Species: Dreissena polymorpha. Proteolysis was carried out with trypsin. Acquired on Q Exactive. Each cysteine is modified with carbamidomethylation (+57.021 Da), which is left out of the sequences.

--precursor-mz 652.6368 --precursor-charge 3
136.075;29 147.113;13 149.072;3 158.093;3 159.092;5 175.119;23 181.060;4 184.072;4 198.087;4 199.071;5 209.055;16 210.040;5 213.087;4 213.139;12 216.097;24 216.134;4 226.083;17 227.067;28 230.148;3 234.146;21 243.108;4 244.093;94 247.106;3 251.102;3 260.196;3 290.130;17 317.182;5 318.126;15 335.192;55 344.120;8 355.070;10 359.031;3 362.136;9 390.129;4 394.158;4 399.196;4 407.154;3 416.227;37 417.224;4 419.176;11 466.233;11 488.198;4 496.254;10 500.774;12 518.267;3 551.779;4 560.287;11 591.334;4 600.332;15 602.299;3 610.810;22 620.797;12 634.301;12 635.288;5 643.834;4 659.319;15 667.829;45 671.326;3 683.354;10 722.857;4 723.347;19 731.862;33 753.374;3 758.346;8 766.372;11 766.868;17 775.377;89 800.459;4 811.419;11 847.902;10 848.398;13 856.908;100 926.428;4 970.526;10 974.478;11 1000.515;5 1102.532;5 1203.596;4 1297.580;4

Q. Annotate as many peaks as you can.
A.
m/z 136.075: imm. Y
m/z 158.093: y1-NH3+
m/z 175.119: y1+
m/z 216.097: a2+
m/z 226.083: b2-H2O+
m/z 227.067: b2-NH3+
m/z 243.108: int QN
m/z 244.093: b2+
m/z 251.102: int YS
m/z 390.129: b3-NH3+
m/z 399.196: y4-NH3+
m/z 407.154: b3+
m/z 416.227: y4+
m/z 496.254: y8++
m/z 560.287: y9++
m/z 602.299: y10-NH3++
m/z 610.810: y10++
m/z 659.319: y11-NH3++
m/z 667.829: y11++
m/z 683.354: y6-NH3+
m/z 722.857: y12-H2O++
m/z 723.347: y12-NH3++
m/z 731.862: y12++
m/z 766.372: y13-H2O++
m/z 766.868: y13-NH3++
m/z 775.377: y13++
m/z 811.419: y7-NH3+
m/z 847.902: y14-H2O++
m/z 848.398: y14-NH3++
m/z 856.908: y14++
m/z 974.478: y8-NH3+
m/z 1102.532: y9-NH3+
m/z 1203.596: y10-NH3+

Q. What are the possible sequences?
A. DQYSQNTQYQQRPGSR (99%)

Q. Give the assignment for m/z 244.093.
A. It is b2+ at m/z 244.093: the first 2 residues (DQ), charge 1+.

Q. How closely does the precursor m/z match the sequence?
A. The theoretical m/z is 652.6367, which gives an error of +0.2 ppm.

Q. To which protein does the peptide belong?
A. LIM zinc-binding domain-containing protein (DPMN_008445, A0A9D4MW54), residues 138 to 153.

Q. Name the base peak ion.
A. The peak at m/z 856.908 is assigned to y14++, which represents the last 14 residues (YSQNTQYQQRPGSR), charge 2+.